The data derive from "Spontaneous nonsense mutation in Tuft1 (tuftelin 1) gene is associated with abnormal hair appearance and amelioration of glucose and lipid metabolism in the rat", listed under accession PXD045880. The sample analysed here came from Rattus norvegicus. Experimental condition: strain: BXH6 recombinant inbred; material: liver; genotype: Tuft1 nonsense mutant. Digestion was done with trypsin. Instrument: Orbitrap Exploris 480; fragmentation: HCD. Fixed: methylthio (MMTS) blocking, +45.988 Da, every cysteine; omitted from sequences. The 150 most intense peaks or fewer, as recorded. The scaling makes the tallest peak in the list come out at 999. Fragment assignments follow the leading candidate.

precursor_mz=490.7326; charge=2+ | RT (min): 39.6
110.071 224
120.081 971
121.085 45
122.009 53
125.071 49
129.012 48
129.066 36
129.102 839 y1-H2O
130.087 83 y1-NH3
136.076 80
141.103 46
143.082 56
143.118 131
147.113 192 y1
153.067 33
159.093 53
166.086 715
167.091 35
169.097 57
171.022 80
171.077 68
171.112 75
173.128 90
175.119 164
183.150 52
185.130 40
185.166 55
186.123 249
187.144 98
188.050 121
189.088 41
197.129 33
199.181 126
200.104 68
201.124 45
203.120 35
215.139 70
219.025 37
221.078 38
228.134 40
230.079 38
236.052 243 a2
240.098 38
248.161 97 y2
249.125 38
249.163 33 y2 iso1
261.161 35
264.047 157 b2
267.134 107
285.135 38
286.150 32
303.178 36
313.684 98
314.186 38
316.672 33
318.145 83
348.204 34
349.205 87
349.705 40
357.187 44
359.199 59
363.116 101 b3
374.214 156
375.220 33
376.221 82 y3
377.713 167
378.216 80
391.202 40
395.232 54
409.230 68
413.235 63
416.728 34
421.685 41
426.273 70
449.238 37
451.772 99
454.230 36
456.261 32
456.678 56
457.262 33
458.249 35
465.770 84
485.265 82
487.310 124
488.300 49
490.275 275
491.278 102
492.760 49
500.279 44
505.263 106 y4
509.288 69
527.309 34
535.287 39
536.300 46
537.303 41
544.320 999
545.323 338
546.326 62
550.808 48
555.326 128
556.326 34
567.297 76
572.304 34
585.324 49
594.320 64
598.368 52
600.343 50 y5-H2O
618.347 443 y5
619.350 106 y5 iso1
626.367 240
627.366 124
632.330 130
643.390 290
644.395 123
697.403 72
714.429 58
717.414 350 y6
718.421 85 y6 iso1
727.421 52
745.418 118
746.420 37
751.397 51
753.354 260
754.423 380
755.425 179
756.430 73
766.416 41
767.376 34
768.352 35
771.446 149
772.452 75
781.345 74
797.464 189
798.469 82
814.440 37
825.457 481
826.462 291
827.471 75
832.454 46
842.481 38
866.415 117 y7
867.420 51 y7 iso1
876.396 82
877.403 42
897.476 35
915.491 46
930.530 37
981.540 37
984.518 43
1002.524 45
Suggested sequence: NCVLEQTK (confident, 99%)
PTMs: only the fixed ones; Error: +4.0 ppm; Share of listed intensity explained: 19%; Precursor neutral mass: 979.451 Da; Order not shown by the fragments: none
Probably mixed in: TRPTVAAGAVGLAQR (3+, m/z 489.95): 175.12 is y1, 303.18 is y2, 374.21 is y3, 456.26 is b4, 544.32 is y5, 555.33 is b5, 626.37 is b6, 643.39 is y6, 697.40 is b7, 714.43 is y7, 754.42 is b8, 771.45 is y8, 825.46 is b9, 842.48 is y9